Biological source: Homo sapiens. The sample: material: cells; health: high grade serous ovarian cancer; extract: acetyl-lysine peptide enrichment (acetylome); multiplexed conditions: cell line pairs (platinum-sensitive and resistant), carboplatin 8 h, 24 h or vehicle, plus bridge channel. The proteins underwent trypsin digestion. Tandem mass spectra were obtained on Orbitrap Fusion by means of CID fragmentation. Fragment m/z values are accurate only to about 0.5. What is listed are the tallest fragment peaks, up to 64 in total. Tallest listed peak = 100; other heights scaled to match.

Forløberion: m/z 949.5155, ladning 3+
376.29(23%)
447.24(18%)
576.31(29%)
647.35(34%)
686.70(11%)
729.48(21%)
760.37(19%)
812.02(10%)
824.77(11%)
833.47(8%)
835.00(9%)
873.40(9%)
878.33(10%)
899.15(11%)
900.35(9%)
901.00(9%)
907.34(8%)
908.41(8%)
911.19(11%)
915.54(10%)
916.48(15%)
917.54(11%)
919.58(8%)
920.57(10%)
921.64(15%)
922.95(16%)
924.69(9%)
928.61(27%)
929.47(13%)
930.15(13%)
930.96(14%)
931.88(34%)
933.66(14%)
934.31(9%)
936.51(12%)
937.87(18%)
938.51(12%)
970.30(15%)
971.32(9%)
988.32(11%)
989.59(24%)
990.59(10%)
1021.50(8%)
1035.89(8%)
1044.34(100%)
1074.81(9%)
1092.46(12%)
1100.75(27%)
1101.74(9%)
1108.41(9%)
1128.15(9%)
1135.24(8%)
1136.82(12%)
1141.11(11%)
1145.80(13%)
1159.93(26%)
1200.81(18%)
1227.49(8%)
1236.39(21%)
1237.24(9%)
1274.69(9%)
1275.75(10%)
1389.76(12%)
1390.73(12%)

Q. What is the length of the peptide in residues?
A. Residues: 22.

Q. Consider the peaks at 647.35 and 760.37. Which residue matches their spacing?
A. The spacing comes out at 113.02. That corresponds to leucine or isoleucine (L/I), residue mass 113.08.

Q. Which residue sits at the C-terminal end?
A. Residue: lysine (K).

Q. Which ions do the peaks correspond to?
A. 376.29 y1, 447.24 y2, 576.31 y3, 647.35 y4, 760.37 y5, 873.40 y6, 1145.80 y9, 989.59 b7, 1274.69 b9, 1389.76 b10, 930.96 b15^2, 1044.34 b17^2, 1100.75 b18^2, 1200.81 b20^2, 1236.39 b21^2, 729.48 y12^2 or y18^3, 990.59 b7 M+1, 1390.73 b10 M+1

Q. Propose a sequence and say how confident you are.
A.
#1 [TMT6plex]-NGFIQSLK[Acetyl]DDPSQSANLLAEAK[TMT6plex] - 99%

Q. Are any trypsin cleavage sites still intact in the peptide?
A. No site was missed.

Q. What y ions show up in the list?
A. y1, y2, y3, y4, y5, y6 and y9.

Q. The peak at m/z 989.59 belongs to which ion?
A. The peak at m/z 989.59 comes from b7, that is, the first 7 residues (NGFIQSL), charge 1+.

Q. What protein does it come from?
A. Immunoglobulin G-binding protein A (spa, P38507, Staphylococcus aureus), residues 181 to 202.